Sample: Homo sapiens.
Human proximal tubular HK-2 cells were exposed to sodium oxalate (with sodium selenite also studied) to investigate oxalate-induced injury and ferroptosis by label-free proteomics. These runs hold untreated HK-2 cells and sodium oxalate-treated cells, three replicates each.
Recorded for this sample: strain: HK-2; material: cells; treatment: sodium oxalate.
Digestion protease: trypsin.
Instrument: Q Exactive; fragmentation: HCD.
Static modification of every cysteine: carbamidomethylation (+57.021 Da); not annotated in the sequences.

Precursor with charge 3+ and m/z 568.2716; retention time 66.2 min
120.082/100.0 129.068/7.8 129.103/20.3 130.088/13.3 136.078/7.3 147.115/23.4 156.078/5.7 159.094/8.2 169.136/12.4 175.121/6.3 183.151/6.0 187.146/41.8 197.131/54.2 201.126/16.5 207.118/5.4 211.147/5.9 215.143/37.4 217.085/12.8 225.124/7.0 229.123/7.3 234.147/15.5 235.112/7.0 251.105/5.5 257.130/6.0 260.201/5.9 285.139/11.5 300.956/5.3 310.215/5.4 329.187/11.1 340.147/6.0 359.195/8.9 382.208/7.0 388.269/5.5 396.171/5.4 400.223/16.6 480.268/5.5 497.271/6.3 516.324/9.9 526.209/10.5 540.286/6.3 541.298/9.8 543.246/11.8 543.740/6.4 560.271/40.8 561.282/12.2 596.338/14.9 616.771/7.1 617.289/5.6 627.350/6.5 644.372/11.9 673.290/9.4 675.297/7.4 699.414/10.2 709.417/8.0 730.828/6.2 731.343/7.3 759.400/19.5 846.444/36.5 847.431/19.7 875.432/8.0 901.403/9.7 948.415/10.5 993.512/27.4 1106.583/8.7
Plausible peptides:
#1 EIDLFHCIDPNDSK (99%)
Formula: C73H111N19O26S; Calculated monoisotopic mass: 1701.7668 Da; Precursor mass error: +15.3 ppm; Intensity explained: 36%; Backbone bonds with an ion: 8 of 13; Species: Homo sapiens; Precursor neutral mass: 1701.793 Da; Stretches of unproven order: E1-I2, D3-L4, C7-I8, P10-D12
Identified fragments:
147.115,y1
234.147,y2
560.271,y5
675.297,y6
948.415,y8
543.246,y9++
616.771,y10++
730.828,y12++
129.103,y1-H2O
130.088,y1-NH3
225.124,b2-H2O
340.147,b3-H2O
215.143,a2
526.209,int. HCID
120.082,F immonium